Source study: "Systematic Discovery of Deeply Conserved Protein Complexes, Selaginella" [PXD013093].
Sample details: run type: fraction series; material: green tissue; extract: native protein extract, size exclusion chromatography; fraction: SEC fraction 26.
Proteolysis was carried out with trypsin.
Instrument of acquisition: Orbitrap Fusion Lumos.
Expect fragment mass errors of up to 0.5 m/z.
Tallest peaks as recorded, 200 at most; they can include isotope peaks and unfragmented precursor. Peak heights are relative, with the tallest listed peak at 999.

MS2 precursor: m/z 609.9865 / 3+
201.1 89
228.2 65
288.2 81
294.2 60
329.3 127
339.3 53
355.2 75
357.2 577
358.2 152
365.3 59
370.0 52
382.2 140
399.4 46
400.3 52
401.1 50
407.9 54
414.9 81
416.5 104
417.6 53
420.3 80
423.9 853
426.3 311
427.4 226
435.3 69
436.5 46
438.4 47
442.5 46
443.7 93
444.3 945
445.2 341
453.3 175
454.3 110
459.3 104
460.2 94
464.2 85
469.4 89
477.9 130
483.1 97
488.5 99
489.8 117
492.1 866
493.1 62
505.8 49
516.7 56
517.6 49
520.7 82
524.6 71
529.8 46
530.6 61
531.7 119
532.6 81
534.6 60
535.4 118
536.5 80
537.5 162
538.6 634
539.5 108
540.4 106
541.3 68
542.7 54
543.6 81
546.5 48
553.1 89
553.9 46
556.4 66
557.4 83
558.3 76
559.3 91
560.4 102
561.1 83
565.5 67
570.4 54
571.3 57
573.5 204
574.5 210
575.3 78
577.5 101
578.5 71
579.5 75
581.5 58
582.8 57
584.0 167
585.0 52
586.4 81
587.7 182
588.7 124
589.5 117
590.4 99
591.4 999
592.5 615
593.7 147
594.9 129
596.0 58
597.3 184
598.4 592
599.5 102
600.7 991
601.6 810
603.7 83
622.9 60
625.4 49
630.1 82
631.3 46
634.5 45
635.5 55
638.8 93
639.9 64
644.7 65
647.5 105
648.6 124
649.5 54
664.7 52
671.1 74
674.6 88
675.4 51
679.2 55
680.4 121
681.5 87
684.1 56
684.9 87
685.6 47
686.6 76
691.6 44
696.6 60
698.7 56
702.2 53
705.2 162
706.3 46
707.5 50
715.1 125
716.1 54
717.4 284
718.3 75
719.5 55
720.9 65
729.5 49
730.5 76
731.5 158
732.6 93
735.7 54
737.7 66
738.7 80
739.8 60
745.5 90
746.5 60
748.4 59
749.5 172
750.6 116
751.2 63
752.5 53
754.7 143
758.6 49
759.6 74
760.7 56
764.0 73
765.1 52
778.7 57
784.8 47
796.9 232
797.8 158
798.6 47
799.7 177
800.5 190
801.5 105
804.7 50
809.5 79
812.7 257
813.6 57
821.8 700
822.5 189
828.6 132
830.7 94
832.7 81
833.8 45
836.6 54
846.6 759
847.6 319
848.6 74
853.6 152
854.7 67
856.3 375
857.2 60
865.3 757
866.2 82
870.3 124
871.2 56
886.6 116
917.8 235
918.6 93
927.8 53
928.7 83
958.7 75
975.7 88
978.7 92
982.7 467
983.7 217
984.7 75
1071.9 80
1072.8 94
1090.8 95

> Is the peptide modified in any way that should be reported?
No.

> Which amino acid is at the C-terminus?
K = lysine.

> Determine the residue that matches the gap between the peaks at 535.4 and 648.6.
Here the gap is 113.2, a match for leucine or isoleucine (L/I) with its residue mass of 113.1.

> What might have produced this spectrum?
1. VSGRPQLDEPTIDVSSK | 99%

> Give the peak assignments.
382.2 [b(4)-H2O]; 400.3 [b(4)]; 420.3 [y(4)]; 423.9 [y(8)²⁺]; 488.5 [y(9)²⁺]; 492.1 [b(9)²⁺]; 535.4 [y(5)]; 625.4 [b(6)]; 647.5 [b(12)²⁺]; 648.6 [y(6)]; 649.5 [y(6)+i]; 715.1 [y(13)²⁺]; 749.5 [y(7)]; 754.7 [b(14)²⁺]; 821.8 [y(15)²⁺]; 846.6 [y(8)]; 847.6 [y(8)+i]; 865.3 [y(16)²⁺]